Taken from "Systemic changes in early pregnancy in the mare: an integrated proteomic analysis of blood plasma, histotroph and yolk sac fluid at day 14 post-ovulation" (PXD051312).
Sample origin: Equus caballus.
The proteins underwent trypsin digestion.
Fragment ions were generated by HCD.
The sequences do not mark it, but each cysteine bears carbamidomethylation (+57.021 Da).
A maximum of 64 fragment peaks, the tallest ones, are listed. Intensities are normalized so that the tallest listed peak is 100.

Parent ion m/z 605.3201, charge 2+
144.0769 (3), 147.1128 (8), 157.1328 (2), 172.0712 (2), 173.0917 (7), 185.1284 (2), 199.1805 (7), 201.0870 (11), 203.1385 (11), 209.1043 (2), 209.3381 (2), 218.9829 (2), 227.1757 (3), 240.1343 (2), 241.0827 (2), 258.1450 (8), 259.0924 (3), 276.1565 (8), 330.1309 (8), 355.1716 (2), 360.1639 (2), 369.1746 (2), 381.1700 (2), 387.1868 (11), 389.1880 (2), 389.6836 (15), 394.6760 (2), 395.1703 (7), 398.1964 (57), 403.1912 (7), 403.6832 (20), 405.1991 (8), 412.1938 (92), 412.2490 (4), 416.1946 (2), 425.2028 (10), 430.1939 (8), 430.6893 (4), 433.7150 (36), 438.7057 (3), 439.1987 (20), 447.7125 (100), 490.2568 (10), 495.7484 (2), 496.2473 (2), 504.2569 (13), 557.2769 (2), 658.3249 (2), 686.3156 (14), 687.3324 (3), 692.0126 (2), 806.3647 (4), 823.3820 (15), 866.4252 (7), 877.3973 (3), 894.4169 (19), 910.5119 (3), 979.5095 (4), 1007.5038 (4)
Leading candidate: NGQTREHALLA (0.99)
Mass error: -0.4 ppm | Intensity explained: 59% | Measured neutral mass: 1208.626 Da | Specificity: one end was not made by the enzyme | Order not fixed by the main ion series: N1-G2, T4-R5, L10-A11
Peak annotations:
a2 144.0769
b2 172.0712
y2-H2O 185.1284
int(LL-CO) 199.1805
y2 203.1385
int(HA) 209.1043
int(LL) 227.1757
b7-H2O^2+ 403.1912
b7-NH3^2+ 403.6832
b7^2+ 412.1938
b8-H2O^2+ 438.7057
b8-NH3^2+ 439.1987
b8^2+ 447.7125
b9-NH3^2+ 495.7484
b9-NH3^2+ iso1 496.2473
b9^2+ 504.2569
b5 557.2769
a6 658.3249
b6 686.3156
b7-NH3 806.3647
b7 823.3820
a8 866.4252
b8-NH3 877.3973
b8 894.4169
y8 910.5119
a9 979.5095
b9 1007.5038